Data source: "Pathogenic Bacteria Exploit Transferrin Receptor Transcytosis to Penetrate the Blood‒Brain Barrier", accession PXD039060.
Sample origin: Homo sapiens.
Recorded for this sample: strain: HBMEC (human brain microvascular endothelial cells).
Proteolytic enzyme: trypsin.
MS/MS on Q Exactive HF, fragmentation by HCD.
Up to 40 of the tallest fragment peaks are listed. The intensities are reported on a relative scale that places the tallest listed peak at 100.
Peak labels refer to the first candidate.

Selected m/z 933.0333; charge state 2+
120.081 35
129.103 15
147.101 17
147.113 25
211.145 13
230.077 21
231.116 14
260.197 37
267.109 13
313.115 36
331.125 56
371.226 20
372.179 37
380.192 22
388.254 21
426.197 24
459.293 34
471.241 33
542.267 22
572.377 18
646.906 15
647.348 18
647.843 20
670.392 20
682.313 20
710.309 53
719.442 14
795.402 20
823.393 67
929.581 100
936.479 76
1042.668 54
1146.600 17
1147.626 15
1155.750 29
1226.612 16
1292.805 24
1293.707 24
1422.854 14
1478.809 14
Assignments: y1 +K (147.113) | y2 +L (260.197) | y3 +Q (388.254) | y4 +A (459.293) | y5 +L (572.377) | y6 +F (719.442) | y8 +PL (929.581) | y9 +L (1042.668) | y10 +L (1155.750) | y11 +H (1292.805) | y11^2 (646.906) | b2 +DN (230.077) | b3 +T (331.125) | b6 +IEH (710.309) | b7 +L (823.393) | b8 +L (936.479) | b10 +PL (1146.600) | b11^2 +F (647.348) | y1-H2O (129.103) | y3-NH3 (371.226) | b3-H2O (313.115) | b4-H2O (426.197) | a6 (682.313) | a7 (795.402) | int. LP (211.145) | int. EH (267.109) | int. IEH (380.192) | int. PLFLAQ (670.392) | Imm-F (120.081)
Call: DNTIEHLLPLFLAQLK
ID confidence: very high
PTMs: none
Molecular formula: C87H141N21O24
Monoisotopic mass: 1864.0458 Da
Precursor mass error: +3.3 ppm
Intensity explained: 80%
Bond coverage: 12 of 15
Source protein: Serine/threonine-protein phosphatase 2A 65 kDa regulatory subunit A alpha isoform (PPP2R1A, P30153)
Protein positions: 359-374
Neutral mass: 1864.052 Da
Residues the ladder does not order: D1-N2, I4-E5, P9-L10